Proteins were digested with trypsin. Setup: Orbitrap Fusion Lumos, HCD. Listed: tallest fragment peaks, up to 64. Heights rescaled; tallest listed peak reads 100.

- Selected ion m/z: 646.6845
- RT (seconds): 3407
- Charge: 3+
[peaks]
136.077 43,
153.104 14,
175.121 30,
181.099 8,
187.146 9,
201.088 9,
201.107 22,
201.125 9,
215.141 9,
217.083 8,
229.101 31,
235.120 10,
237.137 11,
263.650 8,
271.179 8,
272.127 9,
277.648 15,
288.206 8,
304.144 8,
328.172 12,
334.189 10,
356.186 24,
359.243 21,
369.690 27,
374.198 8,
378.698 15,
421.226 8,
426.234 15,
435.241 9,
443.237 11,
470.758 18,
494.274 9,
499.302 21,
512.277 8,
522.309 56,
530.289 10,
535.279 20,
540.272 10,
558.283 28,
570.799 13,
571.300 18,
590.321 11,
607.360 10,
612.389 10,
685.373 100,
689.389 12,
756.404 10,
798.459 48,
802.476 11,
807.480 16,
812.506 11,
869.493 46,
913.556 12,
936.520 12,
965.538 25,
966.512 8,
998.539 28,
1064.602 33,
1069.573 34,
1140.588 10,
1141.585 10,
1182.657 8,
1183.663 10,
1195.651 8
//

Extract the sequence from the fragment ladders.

The precursor at m/z 646.6845, charge 3+, has a neutral mass of 1937.032 Da.

y series from the C-terminal end, starting value H2O + H+ (19.018):
y1 175.121: +156.103 = R
y2 288.206: +113.085 = L/I
y3 359.243: +71.037 = A
y4 522.309: +163.066 = Y
y5 685.373: +163.064 = Y
y6 798.459: +113.086 = L/I
y7 869.493: +71.034 = A
y8 998.539: +129.046 = E
y9 1069.573: +71.034 = A
y10 1182.657: +113.084 = L/I
MH+ minus the last y ion: 755.38 = a gap (residues unknown)

b series | from N-terminus | start H+ (1.007):
b ion 421.226: +420.219 = a gap (residues unknown)
b ion 558.283: +137.057 = H
b ion 1140.588: +582.305 = a gap (residues unknown)

The complement of y 1182.657 lies 198.11 from b 558.283: a mass that would fit P + T

Putting the steps together: [gap 420.219]H[gap 198.11]LAEALYYALR. This is not a full sequence. Read L as L or I.

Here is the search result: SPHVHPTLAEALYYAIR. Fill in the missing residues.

SPHV accounts for the 420.219 gap (calc. 420.212).
PT accounts for the 198.11 gap (calc. 198.100).
Peptide mass: 1937.016 Da (calculated).

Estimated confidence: confident
Labelled peaks: 175.12 y1, 288.21 y2, 359.24 y3, 522.31 y4, 685.37 y5, 798.46 y6, 869.49 y7, 998.54 y8, 1069.57 y9, 1182.66 y10, 421.23 b4, 558.28 b5, 328.17 b6²⁺, 378.70 b7²⁺, 435.24 b8²⁺, 470.76 b9²⁺, 535.28 b10²⁺, 1140.59 b11, 570.80 b11²⁺, 271.18 y2-NH3, 304.14 b3-H2O, 540.27 b5-H2O, 369.69 b7-H2O²⁺, 426.23 b8-H2O²⁺, 530.29 a5, 187.15 TL-CO internal, 201.09 AE internal, 215.14 TL internal, 235.12 PH internal, 237.14 HV internal, 272.13 AEA internal, 334.19 PHV internal, 374.20 HVH internal, 512.28 PTLAE internal, 136.08 imm Y, 571.30 b11²⁺+i, 1141.59 b11+i, 1183.66 y10+i